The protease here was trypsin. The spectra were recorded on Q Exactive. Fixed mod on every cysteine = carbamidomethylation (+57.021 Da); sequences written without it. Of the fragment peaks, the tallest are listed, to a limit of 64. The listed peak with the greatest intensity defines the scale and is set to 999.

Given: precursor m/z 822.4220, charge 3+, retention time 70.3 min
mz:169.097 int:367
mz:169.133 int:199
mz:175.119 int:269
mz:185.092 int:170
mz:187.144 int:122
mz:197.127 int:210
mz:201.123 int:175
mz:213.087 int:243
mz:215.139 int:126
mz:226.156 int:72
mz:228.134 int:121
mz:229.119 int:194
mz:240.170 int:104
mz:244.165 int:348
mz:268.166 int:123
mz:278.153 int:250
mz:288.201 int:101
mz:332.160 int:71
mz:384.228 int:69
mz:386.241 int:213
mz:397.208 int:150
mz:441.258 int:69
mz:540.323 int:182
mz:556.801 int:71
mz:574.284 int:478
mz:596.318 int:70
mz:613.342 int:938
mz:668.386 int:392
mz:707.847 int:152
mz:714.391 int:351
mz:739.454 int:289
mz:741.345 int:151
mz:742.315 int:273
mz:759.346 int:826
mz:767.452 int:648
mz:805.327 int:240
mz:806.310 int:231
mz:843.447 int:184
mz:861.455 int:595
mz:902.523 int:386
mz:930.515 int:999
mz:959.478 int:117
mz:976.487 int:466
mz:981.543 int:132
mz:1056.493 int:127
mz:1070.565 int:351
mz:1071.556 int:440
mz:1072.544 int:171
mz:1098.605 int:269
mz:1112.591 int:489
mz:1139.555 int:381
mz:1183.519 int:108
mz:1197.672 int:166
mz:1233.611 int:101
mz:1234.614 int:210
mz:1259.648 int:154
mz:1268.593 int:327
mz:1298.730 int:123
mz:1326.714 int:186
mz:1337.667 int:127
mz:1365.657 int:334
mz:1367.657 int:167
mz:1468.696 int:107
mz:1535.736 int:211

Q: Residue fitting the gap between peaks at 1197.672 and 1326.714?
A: A difference of 129.042 is observed; it matches glutamate (E), residue mass 129.043.

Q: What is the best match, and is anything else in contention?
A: RGNIVQVYPAVEYDFTPNNLR - 0.99

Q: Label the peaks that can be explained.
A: y1 175.119, y2 288.201, y5 613.342, y6 714.391, y7 861.455, y8 976.487, y9 1139.555, y10 1268.593, y11 1367.657, y13 1535.736, b4 441.258, b5 540.323, b6 668.386, b7 767.452, b7++ 384.228, b8 930.515, b10 1098.605, b11 1197.672, b12 1326.714, y5-NH3 596.318, y7-H2O 843.447, a7 739.454, a8 902.523, int(PA) 169.097, int(VE-CO) 201.123, int(NI) 228.134, int(VE) 229.119, int(PAV) 268.166, int(YPA) 332.160, int(PAVE) 397.208